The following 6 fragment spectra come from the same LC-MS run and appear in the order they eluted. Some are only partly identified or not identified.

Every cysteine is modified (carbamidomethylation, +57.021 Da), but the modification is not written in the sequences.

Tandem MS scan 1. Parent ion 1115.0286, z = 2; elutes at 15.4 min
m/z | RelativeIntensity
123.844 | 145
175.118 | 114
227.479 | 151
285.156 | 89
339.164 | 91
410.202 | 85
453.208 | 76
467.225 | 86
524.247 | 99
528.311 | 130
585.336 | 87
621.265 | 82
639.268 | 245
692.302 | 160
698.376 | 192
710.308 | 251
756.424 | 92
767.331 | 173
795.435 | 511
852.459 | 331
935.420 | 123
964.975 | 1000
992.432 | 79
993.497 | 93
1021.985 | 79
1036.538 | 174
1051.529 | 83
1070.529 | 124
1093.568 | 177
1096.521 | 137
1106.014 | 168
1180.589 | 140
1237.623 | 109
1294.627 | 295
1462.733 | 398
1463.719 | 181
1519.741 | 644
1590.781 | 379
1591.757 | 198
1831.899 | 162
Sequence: GEGGPP(+15.99)GAAGPAGGSGP(+15.99)AGPP(+15.99)GPQGVK
ID confidence: 0.70
Observed mass: 2228.043 Da
Peak annotations:
964.975,y23++
1519.741,y18
795.435,y8
1462.733,y17
1590.781,y19
852.459,y9
1294.627,y15
710.308,b9
639.268,b8
698.376,y7
1093.568,y12
1036.538,y11
767.331,b10
1106.014,precursor-H2O++
1831.899,y22
692.302,b9-H2O
1180.589,y13
528.311,y5
935.420,b12
1237.623,y14
993.497,y24++
339.164,int PP(+15.99)GA
285.156,int QGV
585.336,y6
467.225,int PP(+15.99)GAAG
410.202,int PP(+15.99)GAA
621.265,b8-H2O
992.432,b13
1021.985,y25++
453.208,int P(+15.99)GPQG

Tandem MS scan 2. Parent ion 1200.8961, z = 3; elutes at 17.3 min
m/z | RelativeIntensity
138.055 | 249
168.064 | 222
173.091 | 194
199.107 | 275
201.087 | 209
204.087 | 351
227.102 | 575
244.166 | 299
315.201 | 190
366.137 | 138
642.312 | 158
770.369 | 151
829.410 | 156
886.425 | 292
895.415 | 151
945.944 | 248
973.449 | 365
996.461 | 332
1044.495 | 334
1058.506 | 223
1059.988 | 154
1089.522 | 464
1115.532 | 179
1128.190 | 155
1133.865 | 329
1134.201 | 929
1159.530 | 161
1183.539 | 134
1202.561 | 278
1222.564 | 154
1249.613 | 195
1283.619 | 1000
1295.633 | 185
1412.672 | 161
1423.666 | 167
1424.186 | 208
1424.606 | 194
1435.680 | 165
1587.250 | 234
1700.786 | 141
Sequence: AEPEPTEGAEGKPEPPKDAEQEPAAASGPSTGGDAPK with an M+1 precursor
ID confidence: 0.85
Molecular formula: C151H235N41O61; From protein: Brain acid soluble protein 1 (BASP1, P80724); Observed mass: 3599.666 Da (M+1 peak); Residues the ladder does not order: A1-E2, P3-E4, P5-E7, G8-K12, P13-E14, P15-Q21, P23-A24, P29-D34, P36-K37
Peak annotations:
1283.619,y15
1134.201,y35+++ isotope
227.102,int EP
1089.522,y23++
973.449,y11
1044.495,y12
1133.865,y35+++
244.166,y2
886.425,y10
1202.561,y25++
199.107,int PT
1587.250,y33++
201.087,b2
173.091,a2
315.201,y3
1115.532,y13
1423.666,y30++
1412.672,y16
642.312,y15++
829.410,y9

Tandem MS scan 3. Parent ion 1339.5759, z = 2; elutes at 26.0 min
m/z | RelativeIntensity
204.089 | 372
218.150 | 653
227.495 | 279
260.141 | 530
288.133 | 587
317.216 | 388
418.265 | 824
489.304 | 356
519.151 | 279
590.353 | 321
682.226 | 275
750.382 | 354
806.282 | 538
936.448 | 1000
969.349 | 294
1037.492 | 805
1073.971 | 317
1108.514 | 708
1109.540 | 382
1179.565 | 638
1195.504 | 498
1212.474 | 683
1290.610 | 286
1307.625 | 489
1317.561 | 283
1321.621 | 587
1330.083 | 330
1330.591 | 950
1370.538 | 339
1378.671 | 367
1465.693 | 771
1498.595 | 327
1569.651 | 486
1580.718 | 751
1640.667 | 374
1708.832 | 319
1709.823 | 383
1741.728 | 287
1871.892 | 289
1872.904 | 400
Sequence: TWQDCDYKDSAQAATGECTATVAK with an M+1 precursor
ID confidence: 0.99
Molecular formula: C110H169N31O43S2; From protein: Kininogen-1 (KNG1, P01044); Observed mass: 2677.137 Da (M+1 peak); Residues the ladder does not order: T1-W2, Q3-D4, C5-D6, G16-E17, A23-K24
Peak annotations:
936.448,y9
1330.591,precursor-NH3++
418.265,y4
1037.492,y10
1465.693,y15
1580.718,y16
1108.514,y11
1212.474,b9
218.150,y2
1179.565,y12
288.133,b2
806.282,b6
260.141,a2
1195.504,y22++
1307.625,y13
1569.651,b13
1872.904,y18 isotope
317.216,y3
1709.823,y17 isotope
1640.667,b14
1378.671,y14
489.304,y5
750.382,y7
1370.538,b11
1330.083,precursor-H2O++
1498.595,b12
590.353,y6
1708.832,y17
1073.971,y20++
969.349,b7
1871.892,y18
1741.728,b15
1290.610,y13-NH3
519.151,int QDCD

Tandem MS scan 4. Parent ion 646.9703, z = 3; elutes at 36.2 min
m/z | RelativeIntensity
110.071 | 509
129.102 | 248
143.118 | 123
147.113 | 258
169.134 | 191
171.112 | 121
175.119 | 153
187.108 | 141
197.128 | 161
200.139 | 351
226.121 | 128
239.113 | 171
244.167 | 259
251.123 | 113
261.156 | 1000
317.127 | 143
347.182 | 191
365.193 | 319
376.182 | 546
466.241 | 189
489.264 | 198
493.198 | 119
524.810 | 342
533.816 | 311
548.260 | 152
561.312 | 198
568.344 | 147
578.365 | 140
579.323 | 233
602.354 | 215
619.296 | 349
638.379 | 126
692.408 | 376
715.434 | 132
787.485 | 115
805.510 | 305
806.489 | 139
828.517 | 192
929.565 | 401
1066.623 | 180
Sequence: CGVLASSGLCQSVAAACAR with an M+1 precursor
ID confidence: 0.80
Observed mass: 1937.889 Da (M+1 peak)
Peak annotations:
619.296,y6
239.113,y4++
175.119,y1
548.260,y5
317.127,b3

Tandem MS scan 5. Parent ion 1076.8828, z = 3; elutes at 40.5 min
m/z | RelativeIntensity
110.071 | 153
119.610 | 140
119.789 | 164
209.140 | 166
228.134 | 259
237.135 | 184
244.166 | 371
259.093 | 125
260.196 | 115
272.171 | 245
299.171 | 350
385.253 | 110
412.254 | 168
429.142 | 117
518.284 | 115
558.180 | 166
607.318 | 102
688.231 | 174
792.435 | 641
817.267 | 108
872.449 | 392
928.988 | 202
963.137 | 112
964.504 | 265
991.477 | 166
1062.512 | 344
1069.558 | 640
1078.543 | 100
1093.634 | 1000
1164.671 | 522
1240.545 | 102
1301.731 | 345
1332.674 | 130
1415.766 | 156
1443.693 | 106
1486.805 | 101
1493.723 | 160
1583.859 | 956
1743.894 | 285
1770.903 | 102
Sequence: HVELQQQELQVPEVHVELQQQESQVPK with a sodium ion in place of a proton (+21.982 Da) (unlocalised)
ID confidence: 0.25
Observed mass: 3227.627 Da
Peak annotations:
244.166,y2
237.135,b2
209.140,a2
110.071,imm H
1332.674,b11
1443.693,b24++
607.318,b5

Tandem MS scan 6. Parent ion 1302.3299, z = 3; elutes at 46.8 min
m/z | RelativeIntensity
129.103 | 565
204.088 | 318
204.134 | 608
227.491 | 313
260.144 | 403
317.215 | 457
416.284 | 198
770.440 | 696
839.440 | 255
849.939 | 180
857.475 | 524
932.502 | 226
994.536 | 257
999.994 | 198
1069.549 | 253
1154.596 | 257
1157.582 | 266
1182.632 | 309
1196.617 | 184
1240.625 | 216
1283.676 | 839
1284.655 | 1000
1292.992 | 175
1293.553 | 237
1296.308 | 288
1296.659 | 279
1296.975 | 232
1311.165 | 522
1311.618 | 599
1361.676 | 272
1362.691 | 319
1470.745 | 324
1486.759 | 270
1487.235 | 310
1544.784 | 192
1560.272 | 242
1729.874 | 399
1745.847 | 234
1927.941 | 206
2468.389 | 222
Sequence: VSMKPEFLHLTPGVQLEAGGDNLGQQYHSPQEVIGK with an M+1 precursor
ID confidence: 0.90
Molecular formula: C173H271N47O54S; From protein: Uridine 5'-monophosphate synthase (UMPS, P31754); Observed mass: 3903.968 Da (M+1 peak); Residues the ladder does not order: V1-K4, P5-L8, P12-L23, G24-Q26, P30-E32, G35-K36
Peak annotations:
1283.676,b11
770.440,y7
204.134,y2
129.103,y1-H2O
857.475,y8
1311.165,y25++
317.215,y3
260.144,int MK
1729.874,y32++
1470.745,y13
1182.632,b10
1296.308,precursor-NH3+++
1361.676,y26++
1486.759,y28++
1157.582,y10
994.536,y9
1069.549,b9
932.502,b8
416.284,y4

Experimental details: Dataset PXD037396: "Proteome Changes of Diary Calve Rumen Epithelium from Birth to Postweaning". organism=Bos taurus. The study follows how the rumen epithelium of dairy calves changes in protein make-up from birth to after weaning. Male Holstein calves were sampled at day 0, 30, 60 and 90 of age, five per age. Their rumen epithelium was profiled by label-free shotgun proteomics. The sample: strain: Holstein; material: rumen epithelium. Proteins were proteolysed with trypsin. Recorded with HCD fragmentation (instrument: Q Exactive HF).